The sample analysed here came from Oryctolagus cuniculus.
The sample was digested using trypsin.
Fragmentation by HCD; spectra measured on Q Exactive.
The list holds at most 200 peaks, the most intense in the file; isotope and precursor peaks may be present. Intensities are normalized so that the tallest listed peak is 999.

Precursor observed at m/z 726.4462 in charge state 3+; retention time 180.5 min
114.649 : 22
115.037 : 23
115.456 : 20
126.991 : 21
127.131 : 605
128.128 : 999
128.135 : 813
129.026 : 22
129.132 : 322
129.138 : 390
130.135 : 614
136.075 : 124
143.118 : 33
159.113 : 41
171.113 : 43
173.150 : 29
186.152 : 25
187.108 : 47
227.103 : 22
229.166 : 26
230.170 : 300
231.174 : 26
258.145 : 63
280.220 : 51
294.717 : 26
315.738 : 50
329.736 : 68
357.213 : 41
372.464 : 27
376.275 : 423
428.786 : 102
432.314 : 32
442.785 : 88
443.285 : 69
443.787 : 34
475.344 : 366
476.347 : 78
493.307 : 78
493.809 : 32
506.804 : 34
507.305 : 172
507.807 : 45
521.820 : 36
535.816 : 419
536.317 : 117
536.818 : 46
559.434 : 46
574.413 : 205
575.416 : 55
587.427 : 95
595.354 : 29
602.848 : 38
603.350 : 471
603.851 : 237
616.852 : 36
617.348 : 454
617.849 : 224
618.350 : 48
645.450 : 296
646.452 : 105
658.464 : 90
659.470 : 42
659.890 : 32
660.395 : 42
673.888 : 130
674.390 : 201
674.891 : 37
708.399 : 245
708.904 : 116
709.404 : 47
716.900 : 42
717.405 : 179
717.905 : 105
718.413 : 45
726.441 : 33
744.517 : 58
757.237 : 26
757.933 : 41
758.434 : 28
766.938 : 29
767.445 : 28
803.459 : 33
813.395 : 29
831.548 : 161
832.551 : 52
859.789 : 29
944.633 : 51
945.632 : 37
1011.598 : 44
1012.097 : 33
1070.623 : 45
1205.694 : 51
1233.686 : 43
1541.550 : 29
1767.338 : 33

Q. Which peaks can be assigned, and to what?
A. y1+ +K[TMT6plex] (376.275), y2+ +V (475.344), y3+ +V (574.413), y4+ +A (645.450), y5+ +V (744.517), y6+ +S (831.548), y7+ +L (944.633), b1+ +[TMT6plex]-K[TMT6plex] (587.427), b2+ +A (658.464), b2++ (329.736), b4++ +PE (442.785), b5++ +E (507.305), b6+ +G (1070.623), b6++ (535.816), b7+ +Y (1233.686), b7++ (617.348), b8++ +L (673.888), b9++ +S (717.405), b10++ +V (766.938), b9-H2O++ (708.399), b10-H2O++ (757.933), a1+ (559.434), a7+ (1205.694), precursor+++ (726.441), int. VA-CO (143.118), int. SV-CO (159.113), int. VA (171.113), int. SV (187.108), int. PE (227.103), int. SVA (258.145), int. SVAV (357.213), imm Y (136.075), cleaved tag (230.170), reporter ion (127.131), reporter ion (128.128), reporter ion (128.135), reporter ion (129.132), reporter ion (129.138), reporter ion (130.135), cleaved tag iso1 (231.174), b4++ iso1 (443.285), b4++ iso2 (443.787), y2+ iso1 (476.347), b5++ iso1 (507.807), b6++ iso1 (536.317), b6++ iso2 (536.818), y3+ iso1 (575.416), b7++ iso1 (617.849), b7++ iso2 (618.350), y4+ iso1 (646.452), b2+ iso1 (659.470), b8++ iso1 (674.390), b8++ iso2 (674.891), b9-H2O++ iso1 (708.904), b9-H2O++ iso2 (709.404), b9++ iso1 (717.905), b9++ iso2 (718.413), b10-H2O++ iso1 (758.434), b10++ iso1 (767.445), y6+ iso1 (832.551), y7+ iso1 (945.632)

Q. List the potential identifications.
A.
1. [TMT6plex]-K[TMT6plex]APEEGYLSVAVVK[TMT6plex], probability 99%

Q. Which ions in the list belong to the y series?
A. y1, y2, y3, y4, y5, y6 and y7.

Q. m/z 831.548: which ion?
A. m/z 831.548 corresponds to y6+, i.e. the last 6 residues (SVAVVK), charge 1+.